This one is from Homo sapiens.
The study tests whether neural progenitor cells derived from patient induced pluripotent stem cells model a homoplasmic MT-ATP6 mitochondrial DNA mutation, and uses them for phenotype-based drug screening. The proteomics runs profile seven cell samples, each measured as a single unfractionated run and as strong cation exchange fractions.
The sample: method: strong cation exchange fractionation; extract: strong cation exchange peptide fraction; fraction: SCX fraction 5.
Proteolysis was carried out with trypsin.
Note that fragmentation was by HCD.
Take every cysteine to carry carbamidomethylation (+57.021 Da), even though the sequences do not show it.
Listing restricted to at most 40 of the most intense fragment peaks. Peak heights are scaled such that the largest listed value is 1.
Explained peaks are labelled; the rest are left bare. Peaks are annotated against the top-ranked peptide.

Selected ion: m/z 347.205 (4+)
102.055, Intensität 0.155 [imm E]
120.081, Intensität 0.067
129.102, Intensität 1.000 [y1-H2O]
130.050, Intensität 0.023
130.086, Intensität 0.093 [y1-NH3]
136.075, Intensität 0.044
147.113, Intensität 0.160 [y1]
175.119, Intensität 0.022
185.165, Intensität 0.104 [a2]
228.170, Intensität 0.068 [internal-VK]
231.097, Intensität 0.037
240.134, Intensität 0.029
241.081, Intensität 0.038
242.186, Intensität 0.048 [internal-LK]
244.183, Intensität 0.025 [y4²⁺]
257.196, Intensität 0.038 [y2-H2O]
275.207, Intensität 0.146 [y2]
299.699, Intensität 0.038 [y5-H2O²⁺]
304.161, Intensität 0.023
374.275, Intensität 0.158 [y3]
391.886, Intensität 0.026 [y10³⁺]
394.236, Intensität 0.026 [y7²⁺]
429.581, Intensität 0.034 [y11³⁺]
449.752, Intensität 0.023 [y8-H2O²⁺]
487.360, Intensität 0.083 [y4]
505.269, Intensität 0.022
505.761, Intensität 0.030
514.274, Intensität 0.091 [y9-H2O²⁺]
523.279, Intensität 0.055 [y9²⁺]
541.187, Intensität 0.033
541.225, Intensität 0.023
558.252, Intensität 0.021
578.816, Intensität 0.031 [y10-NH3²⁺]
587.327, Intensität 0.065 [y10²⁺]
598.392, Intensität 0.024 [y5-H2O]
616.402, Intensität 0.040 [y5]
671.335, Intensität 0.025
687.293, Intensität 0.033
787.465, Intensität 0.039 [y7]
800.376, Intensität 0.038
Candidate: VLKEEGNELVKK
Chance of being right: 99%
Mods: none | Molecular formula: C61H108N16O20 | Theoretical neutral mass: 1384.7926 Da | Cleavages seen: 9 of 11 | Protein match: Mitochondrial import receptor subunit TOM34 (TOMM34, Q15785)